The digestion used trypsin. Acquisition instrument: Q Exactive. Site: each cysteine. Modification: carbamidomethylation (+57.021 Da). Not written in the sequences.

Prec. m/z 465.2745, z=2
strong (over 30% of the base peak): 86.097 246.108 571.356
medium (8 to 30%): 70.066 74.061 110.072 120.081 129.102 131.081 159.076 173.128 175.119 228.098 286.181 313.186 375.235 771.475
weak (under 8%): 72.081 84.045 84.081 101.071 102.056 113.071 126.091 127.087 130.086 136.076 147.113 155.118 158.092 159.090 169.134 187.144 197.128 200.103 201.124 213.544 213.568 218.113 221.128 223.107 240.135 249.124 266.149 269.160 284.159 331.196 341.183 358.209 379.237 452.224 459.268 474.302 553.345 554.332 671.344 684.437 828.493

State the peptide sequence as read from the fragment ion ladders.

The uncharged mass of the precursor at m/z 465.2745 (2+) is 928.534 Da.

Stepping through the y ions from the C-terminus, beginning from water plus a proton (19.018):
y1 175.119: +156.101 = R
y3 375.235: +200.116 = a gap (could be L/I + S, or T + V, in either order)
y4 474.302: +99.067 = V
y5 571.356: +97.054 = P
y6 684.437: +113.081 = L/I
y7 771.475: +87.038 = S
y8 828.493: +57.018 = G
Spacing between the final y ion and MH+: 101.05 = T

b ladder, starting at 1.007 for a proton, read from the N-terminus:
b2 159.076: +158.069 = a gap (could be A + S, or G + T, in either order)
b3 246.108: +87.032 = S

Sequence with mass gaps: TGSLPV<gap 200.116>R. Each L may be isoleucine.

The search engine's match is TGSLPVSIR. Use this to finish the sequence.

- SI: calculated 200.116, observed 200.116
The whole peptide comes to 928.534 Da, against 928.534 measured.

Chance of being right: 99%
Annotation: [(571.36, "y5"), (86.10, "L/I immonium"), (246.11, "b3"), (228.10, "b3-H2O"), (159.08, "b2"), (286.18, "y5++"), (175.12, "y1"), (74.06, "a1"), (70.07, "P immonium"), (375.24, "y3"), (771.48, "y7"), (131.08, "a2"), (173.13, "int(SL-CO)"), (169.13, "int(PV-CO)"), (72.08, "V immonium"), (474.30, "y4"), (554.33, "y5-NH3"), (684.44, "y6"), (158.09, "y1-NH3"), (828.49, "y8"), (197.13, "int(PV)"), (201.12, "int(SL)"), (284.16, "int(PVS)"), (218.11, "a3"), (358.21, "y3-NH3"), (341.18, "b4-H2O"), (553.35, "y5-H2O"), (266.15, "int(PVS-H2O)")]